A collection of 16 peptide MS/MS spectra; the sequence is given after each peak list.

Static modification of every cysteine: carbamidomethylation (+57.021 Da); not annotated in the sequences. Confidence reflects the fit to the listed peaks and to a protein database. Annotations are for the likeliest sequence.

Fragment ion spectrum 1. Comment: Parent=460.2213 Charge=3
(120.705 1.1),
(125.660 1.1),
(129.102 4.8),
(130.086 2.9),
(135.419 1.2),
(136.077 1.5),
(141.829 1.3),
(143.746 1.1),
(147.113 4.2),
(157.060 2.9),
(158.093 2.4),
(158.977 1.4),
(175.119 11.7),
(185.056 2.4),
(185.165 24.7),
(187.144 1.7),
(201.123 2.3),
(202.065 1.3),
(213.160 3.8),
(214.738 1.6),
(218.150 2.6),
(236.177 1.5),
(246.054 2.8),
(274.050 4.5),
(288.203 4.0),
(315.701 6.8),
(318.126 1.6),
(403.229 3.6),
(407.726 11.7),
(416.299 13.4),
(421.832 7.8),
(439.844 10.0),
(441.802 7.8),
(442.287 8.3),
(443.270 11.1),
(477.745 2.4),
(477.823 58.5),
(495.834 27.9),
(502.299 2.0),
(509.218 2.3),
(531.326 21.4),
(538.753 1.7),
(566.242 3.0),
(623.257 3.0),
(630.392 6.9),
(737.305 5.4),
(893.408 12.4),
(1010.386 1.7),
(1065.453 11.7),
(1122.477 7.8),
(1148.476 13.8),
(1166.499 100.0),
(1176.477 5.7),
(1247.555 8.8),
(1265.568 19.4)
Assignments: y1 +R (175.119) | y4 +SSC (509.218) | y5 +N (623.257) | y6 +N (737.305) | y7 +R (893.408) | y9 +GD (1065.453) | y10 +T (1166.499) | y11 +V (1265.568) | b2 +LV (213.160) | y1-NH3 (158.093) | y2-NH3 (318.126) | y10-H2O (1148.476) | y11-H2O (1247.555) | a2 (185.165) | internal VT (201.123)
Best hit: LVTGDRNNSSCR - 99%
Elemental formula: C52H91N21O21S

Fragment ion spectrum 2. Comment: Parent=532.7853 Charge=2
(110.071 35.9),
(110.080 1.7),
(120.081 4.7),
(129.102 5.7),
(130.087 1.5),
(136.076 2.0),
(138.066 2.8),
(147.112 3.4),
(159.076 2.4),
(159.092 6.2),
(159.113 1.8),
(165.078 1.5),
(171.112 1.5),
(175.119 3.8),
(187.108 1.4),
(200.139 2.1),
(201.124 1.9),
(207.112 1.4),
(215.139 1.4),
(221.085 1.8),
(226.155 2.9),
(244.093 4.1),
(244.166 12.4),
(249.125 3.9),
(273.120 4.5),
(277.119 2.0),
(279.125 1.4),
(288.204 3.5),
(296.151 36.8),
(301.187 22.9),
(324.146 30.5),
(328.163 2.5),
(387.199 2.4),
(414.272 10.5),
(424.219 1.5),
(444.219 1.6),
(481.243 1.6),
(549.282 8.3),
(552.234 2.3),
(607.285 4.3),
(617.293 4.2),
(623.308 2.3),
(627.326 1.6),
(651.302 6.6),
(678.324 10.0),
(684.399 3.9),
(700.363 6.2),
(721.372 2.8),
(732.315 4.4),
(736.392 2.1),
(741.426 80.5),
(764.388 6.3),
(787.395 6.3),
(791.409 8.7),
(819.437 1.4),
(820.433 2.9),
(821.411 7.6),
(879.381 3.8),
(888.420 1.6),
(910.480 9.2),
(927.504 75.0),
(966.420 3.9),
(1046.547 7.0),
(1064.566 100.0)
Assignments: y1 +K (147.112) | y2 +P (244.166) | y3 +G (301.187) | y4 +L (414.272) | y7 +GNV (684.399) | y8 +G (741.426) | y9 +W (927.504) | b2 +HW (324.146) | b5 +GGN (552.234) | b6 +V (651.302) | b7 +L (764.388) | b8 +G (821.411) | y1-H2O (129.102) | y1-NH3 (130.087) | y2-H2O (226.155) | y9-NH3 (910.480) | a2 (296.151) | a6 (623.308) | a7 (736.392) | p (1064.566) | internal LG (171.112) | internal GGNV (328.163) | H immonium (110.071) | W immonium (159.092)
Best hit: HWGGNVLGPK - 99%
Elemental formula: C49H73N15O12

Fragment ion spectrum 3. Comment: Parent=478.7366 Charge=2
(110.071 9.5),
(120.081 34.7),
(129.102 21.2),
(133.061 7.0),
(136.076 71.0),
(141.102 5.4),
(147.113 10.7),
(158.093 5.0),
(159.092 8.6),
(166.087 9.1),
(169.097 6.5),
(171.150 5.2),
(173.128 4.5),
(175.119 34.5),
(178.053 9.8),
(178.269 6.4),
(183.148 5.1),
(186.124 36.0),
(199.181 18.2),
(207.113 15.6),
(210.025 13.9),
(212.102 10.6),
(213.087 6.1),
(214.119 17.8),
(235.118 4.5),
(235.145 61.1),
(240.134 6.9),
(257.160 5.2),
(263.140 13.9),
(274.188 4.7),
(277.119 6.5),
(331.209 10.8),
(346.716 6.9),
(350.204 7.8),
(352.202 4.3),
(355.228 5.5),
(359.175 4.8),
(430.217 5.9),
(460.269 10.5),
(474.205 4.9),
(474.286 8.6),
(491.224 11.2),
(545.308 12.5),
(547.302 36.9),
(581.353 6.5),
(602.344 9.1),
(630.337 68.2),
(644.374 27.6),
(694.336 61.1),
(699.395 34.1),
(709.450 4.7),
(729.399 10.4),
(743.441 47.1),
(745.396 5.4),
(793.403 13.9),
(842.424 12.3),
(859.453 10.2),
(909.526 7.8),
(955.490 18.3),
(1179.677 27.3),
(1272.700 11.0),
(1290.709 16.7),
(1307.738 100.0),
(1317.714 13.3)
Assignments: y1 +R (175.119) | y2 +V (274.188) | y3 +W (460.269) | y4 +S (547.302) | y5 +M[Oxidation] (694.336) | y6 +V (793.403) | b2 +YV (263.140) | y1-NH3 (158.093) | y2-NH3 (257.160) | y5-CH4SO (630.337) | a2 (235.145) | Y immonium (136.076) | W immonium (159.092)
Best hit: YVM[Oxidation]SWVR - 99%
Elemental formula: C44H65N11O11S
Taxon: Mus musculus

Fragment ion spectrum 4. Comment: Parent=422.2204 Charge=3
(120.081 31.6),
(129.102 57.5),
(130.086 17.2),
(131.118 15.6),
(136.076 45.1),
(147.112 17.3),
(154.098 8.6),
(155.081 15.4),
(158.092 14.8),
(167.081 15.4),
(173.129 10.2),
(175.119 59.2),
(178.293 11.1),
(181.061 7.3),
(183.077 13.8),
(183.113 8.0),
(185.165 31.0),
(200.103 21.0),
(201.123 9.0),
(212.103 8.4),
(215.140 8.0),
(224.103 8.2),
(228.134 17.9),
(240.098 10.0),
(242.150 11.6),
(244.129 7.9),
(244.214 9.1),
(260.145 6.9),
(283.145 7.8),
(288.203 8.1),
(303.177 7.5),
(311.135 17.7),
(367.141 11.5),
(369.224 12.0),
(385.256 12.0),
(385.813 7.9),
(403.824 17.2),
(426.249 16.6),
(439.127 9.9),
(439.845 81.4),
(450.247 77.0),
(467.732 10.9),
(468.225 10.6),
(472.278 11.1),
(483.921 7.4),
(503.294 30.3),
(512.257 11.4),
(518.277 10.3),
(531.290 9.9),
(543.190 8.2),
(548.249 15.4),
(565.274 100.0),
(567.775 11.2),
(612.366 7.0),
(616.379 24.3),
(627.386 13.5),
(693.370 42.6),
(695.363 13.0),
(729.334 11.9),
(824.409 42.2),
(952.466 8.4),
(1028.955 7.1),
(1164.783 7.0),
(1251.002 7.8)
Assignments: y1 +R (175.119) | y2 +Q (303.177) | y3 +F (450.247) | y4 +D (565.274) | y4^2+ (283.145) | y5 +K (693.370) | y6 +M (824.409) | y7 +Q (952.466) | y8^2+ +A (512.257) | b2 +LQ (242.150) | y1-NH3 (158.092) | y4-NH3 (548.249) | y7-H2O^2+ (467.732) | y7-NH3^2+ (468.225) | y9-NH3^2+ (567.775) | F immonium (120.081)
Best hit: LQAQMKDFQR - 99%
Elemental formula: C54H89N17O16S

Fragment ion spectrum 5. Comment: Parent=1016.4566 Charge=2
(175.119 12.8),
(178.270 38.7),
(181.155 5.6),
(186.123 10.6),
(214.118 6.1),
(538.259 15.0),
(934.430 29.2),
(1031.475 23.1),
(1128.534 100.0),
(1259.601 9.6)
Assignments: y1 +R (175.119) | y4 +YAE (538.259) | y8 (934.430) | y9 +P (1031.475) | y10 +P (1128.534) | b2 +NV (214.118) | a2 (186.123)
Best hit: NVSAGTQDMPPPPSDYAER - 90%
Elemental formula: C85H130N24O32S
Taxon: Mus musculus

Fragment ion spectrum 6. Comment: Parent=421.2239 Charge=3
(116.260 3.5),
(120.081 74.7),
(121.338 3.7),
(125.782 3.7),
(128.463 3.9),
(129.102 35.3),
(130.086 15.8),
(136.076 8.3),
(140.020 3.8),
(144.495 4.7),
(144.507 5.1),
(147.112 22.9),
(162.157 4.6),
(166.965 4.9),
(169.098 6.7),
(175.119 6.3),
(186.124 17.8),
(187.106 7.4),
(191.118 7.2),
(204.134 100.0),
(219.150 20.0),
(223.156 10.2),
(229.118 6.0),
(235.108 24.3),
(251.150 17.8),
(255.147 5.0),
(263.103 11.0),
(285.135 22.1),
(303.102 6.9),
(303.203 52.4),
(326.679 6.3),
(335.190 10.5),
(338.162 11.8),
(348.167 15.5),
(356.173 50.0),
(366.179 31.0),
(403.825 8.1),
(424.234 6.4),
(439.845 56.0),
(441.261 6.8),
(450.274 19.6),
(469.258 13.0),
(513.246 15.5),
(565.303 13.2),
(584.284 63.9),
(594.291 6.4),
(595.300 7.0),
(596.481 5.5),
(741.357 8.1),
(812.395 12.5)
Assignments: y1 +K (147.112) | y2 +G (204.134) | y3 +V (303.203) | y4 +F (450.274) | y5 +D (565.303) | b3 +AFH (356.173) | b4 +L (469.258) | b5 +D (584.284) | b7 +LD (812.395) | y1-H2O (129.102) | y1-NH3 (130.086) | y2-H2O (186.124) | y2-NH3 (187.106) | b3-H2O (338.162) | a2 (191.118) | a4 (441.261) | internal HL-CO (223.156) | internal LD (229.118) | internal DF-CO (235.108) | internal HL (251.150) | internal DF (263.103) | internal FH (285.135) | internal HLD (366.179) | internal FHLD (513.246) | F immonium (120.081)
Best hit: AFHLDLDFVGK - 99%
Elemental formula: C60H88N14O16
Taxon: Mus musculus

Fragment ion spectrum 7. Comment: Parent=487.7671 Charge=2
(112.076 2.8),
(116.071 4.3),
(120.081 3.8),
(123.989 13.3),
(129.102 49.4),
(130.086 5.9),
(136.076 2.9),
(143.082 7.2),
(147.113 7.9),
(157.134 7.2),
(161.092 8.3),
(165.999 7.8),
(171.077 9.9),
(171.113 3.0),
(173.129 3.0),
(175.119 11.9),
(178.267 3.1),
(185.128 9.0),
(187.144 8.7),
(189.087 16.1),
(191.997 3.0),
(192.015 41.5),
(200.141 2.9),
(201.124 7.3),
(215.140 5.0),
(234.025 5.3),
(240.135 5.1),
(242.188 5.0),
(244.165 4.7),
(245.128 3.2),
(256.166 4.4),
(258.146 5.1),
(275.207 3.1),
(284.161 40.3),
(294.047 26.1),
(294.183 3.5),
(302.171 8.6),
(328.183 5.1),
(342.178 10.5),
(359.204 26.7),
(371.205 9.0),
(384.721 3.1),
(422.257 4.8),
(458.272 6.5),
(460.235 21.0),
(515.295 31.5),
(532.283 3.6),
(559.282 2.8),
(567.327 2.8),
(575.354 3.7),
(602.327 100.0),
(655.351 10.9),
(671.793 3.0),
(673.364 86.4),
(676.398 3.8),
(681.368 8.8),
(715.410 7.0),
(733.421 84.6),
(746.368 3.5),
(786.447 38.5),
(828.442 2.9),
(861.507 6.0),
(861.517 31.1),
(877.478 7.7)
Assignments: y1 +K (147.113) | y2 +P (244.165) | y4 +SE (460.235) | b4 (515.295) | b4^2+ (258.146) | b5 +S (602.327) | y1-H2O (129.102) | y1-NH3 (130.086)
Best hit: REKTSEPK - 85%
Elemental formula: C40H71N13O15
Taxon: Homo sapiens

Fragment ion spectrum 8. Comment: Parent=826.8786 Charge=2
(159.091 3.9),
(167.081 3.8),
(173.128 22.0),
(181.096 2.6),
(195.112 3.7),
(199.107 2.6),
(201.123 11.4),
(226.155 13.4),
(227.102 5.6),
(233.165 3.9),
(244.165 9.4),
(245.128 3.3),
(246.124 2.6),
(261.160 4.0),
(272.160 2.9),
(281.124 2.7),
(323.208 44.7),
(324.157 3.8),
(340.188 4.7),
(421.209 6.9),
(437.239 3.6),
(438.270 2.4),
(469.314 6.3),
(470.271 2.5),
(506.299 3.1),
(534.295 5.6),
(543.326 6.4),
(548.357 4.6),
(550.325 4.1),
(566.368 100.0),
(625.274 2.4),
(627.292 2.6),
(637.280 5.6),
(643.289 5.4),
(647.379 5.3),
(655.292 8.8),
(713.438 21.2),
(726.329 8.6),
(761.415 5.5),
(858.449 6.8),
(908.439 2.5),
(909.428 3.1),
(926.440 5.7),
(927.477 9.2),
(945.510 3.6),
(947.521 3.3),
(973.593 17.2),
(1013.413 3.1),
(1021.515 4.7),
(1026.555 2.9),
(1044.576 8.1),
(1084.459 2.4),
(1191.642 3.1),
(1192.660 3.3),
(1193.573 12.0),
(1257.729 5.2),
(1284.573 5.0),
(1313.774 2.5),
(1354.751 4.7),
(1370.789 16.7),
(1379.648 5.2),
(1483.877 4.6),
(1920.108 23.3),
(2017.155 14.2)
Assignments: y5 (543.326) | y7 +WE (858.449) | y8 +Y (1021.515) | y10 +GD (1193.573) | y11 +W (1379.648) | y7-NH3^2+ (421.209) | a2 (246.124) | W immonium (159.091)
Best hit: SWWGDYWEPSLAR - 90%
Elemental formula: C79H101N19O21
Taxon: Mus musculus

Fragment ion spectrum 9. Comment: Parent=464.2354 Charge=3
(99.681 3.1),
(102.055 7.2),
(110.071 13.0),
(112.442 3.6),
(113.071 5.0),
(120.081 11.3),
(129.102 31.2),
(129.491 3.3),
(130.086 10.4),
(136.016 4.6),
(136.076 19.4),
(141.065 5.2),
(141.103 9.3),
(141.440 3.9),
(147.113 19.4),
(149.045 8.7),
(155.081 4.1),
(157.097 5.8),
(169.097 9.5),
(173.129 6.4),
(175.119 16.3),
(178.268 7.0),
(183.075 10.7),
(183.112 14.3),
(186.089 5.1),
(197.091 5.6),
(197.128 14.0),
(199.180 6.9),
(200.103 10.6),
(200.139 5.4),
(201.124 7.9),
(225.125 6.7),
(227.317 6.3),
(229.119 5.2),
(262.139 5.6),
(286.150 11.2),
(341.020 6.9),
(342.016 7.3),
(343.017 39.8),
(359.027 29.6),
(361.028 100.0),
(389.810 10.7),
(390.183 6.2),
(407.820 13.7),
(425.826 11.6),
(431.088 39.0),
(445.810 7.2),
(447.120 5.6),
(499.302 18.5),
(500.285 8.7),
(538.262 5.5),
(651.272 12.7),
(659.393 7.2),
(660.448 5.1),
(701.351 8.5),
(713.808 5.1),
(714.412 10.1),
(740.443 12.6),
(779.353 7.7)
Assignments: y1 +K (147.113) | y2 +D (262.139) | y3^2+ +M (197.091) | y5 +EE (651.272) | y6 +K (779.353) | y6^2+ (390.183) | b2 +AQ (200.103) | b7 (740.443) | y1-H2O (129.102) | y1-NH3 (130.086) | y9-NH3^2+ (538.262) | b2-NH3 (183.075) | E immonium (102.055)
Best hit: AQVEALKEEMDK - 98%
Elemental formula: C58H99N15O22S
Taxon: Mus musculus

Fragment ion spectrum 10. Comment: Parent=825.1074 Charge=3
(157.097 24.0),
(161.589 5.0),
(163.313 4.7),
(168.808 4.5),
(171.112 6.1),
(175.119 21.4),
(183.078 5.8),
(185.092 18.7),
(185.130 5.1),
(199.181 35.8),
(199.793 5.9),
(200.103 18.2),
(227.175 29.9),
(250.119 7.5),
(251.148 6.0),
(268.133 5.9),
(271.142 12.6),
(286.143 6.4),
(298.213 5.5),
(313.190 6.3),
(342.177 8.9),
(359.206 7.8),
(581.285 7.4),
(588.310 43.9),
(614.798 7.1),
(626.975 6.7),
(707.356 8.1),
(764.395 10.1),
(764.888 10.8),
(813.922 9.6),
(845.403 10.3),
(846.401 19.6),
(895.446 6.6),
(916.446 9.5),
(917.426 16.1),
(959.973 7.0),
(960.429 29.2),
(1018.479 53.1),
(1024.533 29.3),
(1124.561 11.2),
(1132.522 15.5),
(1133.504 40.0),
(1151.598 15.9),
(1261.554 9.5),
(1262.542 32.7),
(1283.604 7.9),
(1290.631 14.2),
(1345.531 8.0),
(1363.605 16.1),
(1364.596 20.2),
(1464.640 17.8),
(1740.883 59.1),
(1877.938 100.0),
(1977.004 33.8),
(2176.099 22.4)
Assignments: y1 +R (175.119) | y3 +PS (359.206) | y6 +AAS (588.310) | y9 +PCD (960.429) | y14^2+ (764.395) | y15^2+ +V (813.922) | y16 +N (1740.883) | y17 +H (1877.938) | y18 +V (1977.004) | y19^2+ +A (1024.533) | y20 +Q (2176.099) | b2 +LL (227.175) | b3 +A (298.213) | y3-NH3 (342.177) | y6-NH3^2+ (286.143) | y12-NH3 (1283.604) | a2 (199.181) | internal SP-CO (157.097) | internal AV (171.112) | internal SP (185.092) | internal LA (185.130) | internal AQ (200.103) | internal AQA (271.142) | internal LAQ (313.190)
Best hit: LLAQAVHNVNLALRPCDAASPSR - 99%
Elemental formula: C105H177N35O32S
Taxon: Mus musculus

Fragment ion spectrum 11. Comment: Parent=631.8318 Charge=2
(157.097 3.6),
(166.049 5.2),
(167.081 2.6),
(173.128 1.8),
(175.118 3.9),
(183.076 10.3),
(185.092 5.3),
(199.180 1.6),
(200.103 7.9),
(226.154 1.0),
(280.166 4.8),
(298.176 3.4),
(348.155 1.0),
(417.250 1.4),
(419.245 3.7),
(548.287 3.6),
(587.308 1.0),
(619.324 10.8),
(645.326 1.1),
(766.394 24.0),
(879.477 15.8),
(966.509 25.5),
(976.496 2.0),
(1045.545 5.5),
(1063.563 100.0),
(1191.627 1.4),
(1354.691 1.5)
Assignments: y1 +R (175.118) | y3 +ML (419.245) | y4 +E (548.287) | y5 +A (619.324) | y6 +F (766.394) | y7 +L (879.477) | y8 +S (966.509) | y9 +P (1063.563) | y10 +Q (1191.627) | b2 +AQ (200.103) | y9-H2O (1045.545) | y10-H2O^2+ (587.308) | b2-NH3 (183.076) | internal PS-CO (157.097) | internal PS-H2O (167.081) | internal PS (185.092) | internal PSL-H2O (280.166) | internal PSL (298.176) | internal FAE (348.155) | internal PSLFAE (645.326)
Best hit: AQPSLFAEMLR - 99%
Elemental formula: C56H91N15O16S
Taxon: Mus musculus

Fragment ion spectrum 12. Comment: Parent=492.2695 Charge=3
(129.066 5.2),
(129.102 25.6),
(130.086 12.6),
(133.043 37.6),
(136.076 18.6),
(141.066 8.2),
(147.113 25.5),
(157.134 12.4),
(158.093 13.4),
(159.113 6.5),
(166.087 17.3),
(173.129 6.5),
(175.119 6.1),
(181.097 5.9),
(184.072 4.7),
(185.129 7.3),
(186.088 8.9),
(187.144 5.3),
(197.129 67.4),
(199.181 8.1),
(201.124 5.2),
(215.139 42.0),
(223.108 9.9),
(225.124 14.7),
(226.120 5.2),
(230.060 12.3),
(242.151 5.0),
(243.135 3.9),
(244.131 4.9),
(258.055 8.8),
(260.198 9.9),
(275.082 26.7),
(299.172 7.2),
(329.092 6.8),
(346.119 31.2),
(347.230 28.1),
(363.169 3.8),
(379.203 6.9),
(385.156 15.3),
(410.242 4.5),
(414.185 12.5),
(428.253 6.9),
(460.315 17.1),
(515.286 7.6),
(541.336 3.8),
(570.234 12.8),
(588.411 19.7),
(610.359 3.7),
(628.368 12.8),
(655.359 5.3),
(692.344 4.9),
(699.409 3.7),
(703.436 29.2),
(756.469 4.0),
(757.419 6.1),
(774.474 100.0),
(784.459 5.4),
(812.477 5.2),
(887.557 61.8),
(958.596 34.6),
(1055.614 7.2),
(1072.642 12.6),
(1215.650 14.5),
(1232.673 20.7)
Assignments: y1 +K (147.113) | y2 +L (260.198) | y3 +S (347.230) | y4 +I (460.315) | y5 +K (588.411) | y6 +D (703.436) | y7 +A (774.474) | y8 +L (887.557) | y9 +A (958.596) | y10 +N (1072.642) | y11 +C (1232.673) | b2 +EL (243.135) | y1-H2O (129.102) | y1-NH3 (130.086) | y7-H2O (756.469) | y10-NH3 (1055.614) | y11-NH3 (1215.650) | b2-H2O (225.124) | b3-H2O (385.156) | b5-H2O (570.234) | a2 (215.139) | internal AL-CO (157.134) | internal NA-CO (158.093) | internal IS-CO (173.129) | internal AL (185.129) | internal NA (186.088) | internal IS (201.124) | internal DK (244.131) | internal CN (275.082) | internal NAL (299.172) | internal CNA (346.119) | internal LADK (428.253) | C(cam) immonium (133.043)
Best hit: ELCNALADKISLK - 99%
Elemental formula: C63H111N17O21S

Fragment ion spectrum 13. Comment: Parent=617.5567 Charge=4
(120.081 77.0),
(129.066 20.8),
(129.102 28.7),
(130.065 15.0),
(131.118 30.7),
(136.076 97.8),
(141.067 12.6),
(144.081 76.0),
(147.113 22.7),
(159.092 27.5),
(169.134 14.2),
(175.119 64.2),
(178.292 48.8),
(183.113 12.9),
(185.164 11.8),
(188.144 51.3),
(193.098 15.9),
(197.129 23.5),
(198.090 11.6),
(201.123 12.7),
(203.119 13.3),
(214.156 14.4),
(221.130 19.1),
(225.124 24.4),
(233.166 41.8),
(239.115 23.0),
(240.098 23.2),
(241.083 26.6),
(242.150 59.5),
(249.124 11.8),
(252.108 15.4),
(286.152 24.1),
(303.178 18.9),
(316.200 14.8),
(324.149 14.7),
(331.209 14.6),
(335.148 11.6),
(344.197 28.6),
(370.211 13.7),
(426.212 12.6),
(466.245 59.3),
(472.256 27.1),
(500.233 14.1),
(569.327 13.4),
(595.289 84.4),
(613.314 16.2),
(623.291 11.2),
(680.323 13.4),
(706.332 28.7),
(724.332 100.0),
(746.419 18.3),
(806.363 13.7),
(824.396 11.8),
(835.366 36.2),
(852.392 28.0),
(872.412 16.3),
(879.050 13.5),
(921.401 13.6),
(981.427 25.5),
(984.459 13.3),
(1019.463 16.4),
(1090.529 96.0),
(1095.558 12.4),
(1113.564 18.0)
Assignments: y1 +R (175.119) | y2 +Q (303.178) | y3 +Y (466.245) | y4 +E (595.289) | y5 +E (724.332) | y6 +Q (852.392) | y7 +E (981.427) | b2 +LQ (242.150) | b3 +Q (370.211) | b9 (1113.564) | y2-NH3 (286.152) | y5-H2O (706.332) | y6-NH3 (835.366) | y15-NH3^2+ (984.459) | b2-NH3 (225.124) | b9-H2O (1095.558) | a2 (214.156) | p-NH3^4+ (613.314) | internal HT (239.115) | F immonium (120.081) | Y immonium (136.076)
Best hit: LQQLFNHTMFILEQEEYQR - 99%
Elemental formula: C111H167N29O33S

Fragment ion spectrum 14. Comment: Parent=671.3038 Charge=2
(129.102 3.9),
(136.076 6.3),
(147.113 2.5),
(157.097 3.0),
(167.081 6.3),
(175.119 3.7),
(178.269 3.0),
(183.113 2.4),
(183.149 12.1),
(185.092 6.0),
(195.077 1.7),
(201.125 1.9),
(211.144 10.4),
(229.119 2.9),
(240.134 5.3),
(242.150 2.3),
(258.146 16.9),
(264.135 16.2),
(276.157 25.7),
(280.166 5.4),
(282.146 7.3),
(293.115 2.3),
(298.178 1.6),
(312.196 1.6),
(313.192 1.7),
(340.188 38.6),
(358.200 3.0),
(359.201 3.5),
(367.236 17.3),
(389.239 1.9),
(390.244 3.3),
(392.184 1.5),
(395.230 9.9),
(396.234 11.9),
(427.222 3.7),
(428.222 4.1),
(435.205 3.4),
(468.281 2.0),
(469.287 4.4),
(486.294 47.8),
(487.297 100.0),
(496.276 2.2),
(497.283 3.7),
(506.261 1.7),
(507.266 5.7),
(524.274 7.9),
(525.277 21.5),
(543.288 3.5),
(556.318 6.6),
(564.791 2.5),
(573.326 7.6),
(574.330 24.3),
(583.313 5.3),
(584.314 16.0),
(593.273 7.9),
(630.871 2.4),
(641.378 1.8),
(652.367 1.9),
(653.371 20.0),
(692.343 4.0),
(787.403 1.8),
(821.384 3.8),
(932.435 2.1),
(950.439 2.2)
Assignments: y1 +K (147.113) | y3 +CQ (435.205) | y5 +GT (593.273) | y6 +V (692.343) | y7 +E (821.384) | y8 +E (950.439) | b2 +LD (229.119) | b3 +Y (392.184) | y1-H2O (129.102) | y2-NH3 (258.146) | a2 (201.125) | Y immonium (136.076)
Best hit: LDYEEVGTCQK - 90%
Elemental formula: C56H88N14O22S
Taxon: Mus musculus

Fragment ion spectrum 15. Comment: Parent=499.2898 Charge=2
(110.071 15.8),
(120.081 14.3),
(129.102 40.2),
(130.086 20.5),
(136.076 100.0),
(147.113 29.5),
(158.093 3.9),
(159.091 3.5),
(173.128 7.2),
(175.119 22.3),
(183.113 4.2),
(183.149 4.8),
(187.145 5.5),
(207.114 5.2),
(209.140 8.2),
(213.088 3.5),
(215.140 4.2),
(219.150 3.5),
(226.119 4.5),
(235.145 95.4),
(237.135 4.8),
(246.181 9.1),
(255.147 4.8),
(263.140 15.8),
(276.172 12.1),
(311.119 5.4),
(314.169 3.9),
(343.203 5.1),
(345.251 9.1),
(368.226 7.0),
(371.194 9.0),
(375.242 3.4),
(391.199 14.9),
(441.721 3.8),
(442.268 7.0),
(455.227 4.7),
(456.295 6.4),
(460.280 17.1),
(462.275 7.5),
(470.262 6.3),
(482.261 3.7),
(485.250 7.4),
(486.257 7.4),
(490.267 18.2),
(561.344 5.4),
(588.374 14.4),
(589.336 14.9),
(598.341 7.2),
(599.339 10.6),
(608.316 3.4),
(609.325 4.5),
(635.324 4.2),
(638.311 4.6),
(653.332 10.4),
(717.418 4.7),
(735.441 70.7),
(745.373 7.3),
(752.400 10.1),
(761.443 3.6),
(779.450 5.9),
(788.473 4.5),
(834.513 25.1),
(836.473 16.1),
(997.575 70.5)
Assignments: y1 +K (147.113) | y2 +V (246.181) | y3 +V (345.251) | y4 +D (460.280) | y5 +K (588.374) | y6 +F (735.441) | y6^2+ (368.226) | y7 +V (834.513) | b2 +YV (263.140) | b5 +FKD (653.332) | b6 +V (752.400) | y1-H2O (129.102) | y1-NH3 (130.086) | y4-H2O (442.268) | b5-H2O (635.324) | a2 (235.145) | p (997.575) | internal FK (276.172) | internal VFK (375.242) | internal FKD (391.199) | internal VFKD (490.267) | F immonium (120.081) | Y immonium (136.076)
Best hit: YVFKDVVK - 99%
Elemental formula: C49H76N10O12

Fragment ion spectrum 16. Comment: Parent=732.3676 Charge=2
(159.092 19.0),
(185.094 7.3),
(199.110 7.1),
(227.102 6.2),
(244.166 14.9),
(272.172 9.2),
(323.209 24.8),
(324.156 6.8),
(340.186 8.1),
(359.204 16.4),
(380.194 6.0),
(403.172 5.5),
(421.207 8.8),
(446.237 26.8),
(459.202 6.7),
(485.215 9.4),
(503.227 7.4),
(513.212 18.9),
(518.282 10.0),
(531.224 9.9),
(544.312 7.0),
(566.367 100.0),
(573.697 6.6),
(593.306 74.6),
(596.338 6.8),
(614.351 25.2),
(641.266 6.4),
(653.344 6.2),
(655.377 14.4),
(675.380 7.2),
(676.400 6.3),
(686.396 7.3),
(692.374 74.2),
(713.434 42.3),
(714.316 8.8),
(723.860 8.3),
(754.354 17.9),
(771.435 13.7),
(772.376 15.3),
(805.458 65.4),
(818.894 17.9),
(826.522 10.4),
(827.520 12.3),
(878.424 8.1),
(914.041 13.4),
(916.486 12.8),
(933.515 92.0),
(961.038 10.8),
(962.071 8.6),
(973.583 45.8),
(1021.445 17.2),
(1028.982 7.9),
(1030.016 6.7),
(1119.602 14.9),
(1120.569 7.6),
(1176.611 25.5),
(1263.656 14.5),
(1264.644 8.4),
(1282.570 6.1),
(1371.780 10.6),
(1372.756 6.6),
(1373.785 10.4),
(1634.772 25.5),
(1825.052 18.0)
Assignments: y2 +PR (272.172) | y3 +S (359.204) | y4 +S (446.237) | y5 +F (593.306) | y6 +V (692.374) | y7 +L (805.458) | y8 +Q (933.515) | y9 +W (1119.602) | y10 +G (1176.611) | y11 +S (1263.656) | b5 (531.224) | b7 +QL (772.376) | y8-NH3 (916.486) | b5-H2O (513.212) | b6-H2O (641.266) | b7-H2O (754.354) | a5 (503.227) | p-NH3^2+ (723.860) | internal SP (185.094) | internal VFSS (421.207) | internal SGWQ (459.202) | W immonium (159.092)
Best hit: EASGWQLVFSSPR - 99%
Elemental formula: C66H98N18O20
Taxon: Homo sapiens

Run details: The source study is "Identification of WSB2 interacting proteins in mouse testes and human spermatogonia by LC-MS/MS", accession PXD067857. Organisms in this study: Homo sapiens and Mus musculus. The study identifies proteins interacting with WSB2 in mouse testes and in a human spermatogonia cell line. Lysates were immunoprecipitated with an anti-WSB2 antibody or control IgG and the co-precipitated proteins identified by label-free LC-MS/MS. For digestion, trypsin was used. The experiment used Orbitrap Fusion Lumos as its mass spectrometer. Multiply charged fragments may be listed at their singly charged m/z, since the data were charge-deconvoluted.